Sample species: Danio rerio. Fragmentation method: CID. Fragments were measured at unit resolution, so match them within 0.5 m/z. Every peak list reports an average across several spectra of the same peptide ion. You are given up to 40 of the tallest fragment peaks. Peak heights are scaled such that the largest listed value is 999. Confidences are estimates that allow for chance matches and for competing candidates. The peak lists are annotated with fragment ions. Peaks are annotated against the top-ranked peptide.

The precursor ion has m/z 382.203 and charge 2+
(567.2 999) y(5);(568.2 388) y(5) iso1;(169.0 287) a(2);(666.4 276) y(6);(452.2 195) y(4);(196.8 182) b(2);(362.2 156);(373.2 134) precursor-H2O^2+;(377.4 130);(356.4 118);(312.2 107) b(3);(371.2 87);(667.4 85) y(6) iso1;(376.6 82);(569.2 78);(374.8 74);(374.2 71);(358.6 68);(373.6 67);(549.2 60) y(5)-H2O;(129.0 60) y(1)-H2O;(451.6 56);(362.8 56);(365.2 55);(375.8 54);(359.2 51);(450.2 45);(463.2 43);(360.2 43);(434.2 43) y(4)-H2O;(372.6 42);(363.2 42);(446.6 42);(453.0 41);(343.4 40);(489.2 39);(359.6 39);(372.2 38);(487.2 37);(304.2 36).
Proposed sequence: PVDFTGK (prob. 90%)
Modified residues: none; Intensity explained: 62%; Bonds covered: 3 of 6